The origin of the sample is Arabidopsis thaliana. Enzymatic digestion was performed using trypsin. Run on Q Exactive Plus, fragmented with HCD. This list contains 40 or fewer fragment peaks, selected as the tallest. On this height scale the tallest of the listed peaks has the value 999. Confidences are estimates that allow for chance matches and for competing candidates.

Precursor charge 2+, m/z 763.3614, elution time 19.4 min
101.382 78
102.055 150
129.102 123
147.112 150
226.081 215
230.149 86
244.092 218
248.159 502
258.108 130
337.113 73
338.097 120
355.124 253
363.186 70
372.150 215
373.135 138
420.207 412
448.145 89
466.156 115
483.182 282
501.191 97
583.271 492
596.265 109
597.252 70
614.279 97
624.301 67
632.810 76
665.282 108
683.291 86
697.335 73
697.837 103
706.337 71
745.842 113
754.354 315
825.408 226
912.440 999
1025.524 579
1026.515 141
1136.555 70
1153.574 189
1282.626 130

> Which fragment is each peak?
147.112 y1 +K | 248.159 y2 +T | 363.186 y3 +D | 420.207 y4 +G | 583.271 y5 +Y | 825.408 y6 +K[GG] | 912.440 y7 +S | 1025.524 y8 +L | 1153.574 y9 +Q | 1282.626 y10 +E | 244.092 b2 +EN | 373.135 b3 +E | 501.191 b4 +Q | 614.279 b5 +L | 129.102 y1-H2O | 230.149 y2-H2O | 1136.555 y9-NH3 | 632.810 y10-H2O++ | 226.081 b2-H2O | 355.124 b3-H2O | 483.182 b4-H2O | 596.265 b5-H2O | 597.252 b5-NH3 | 683.291 b6-H2O | 102.055 a1 | 754.354 precursor-H2O++ | 258.108 int EQ | 372.150 int NEQ

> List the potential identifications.
ENEQLSK[GG]YGDTK (0.99)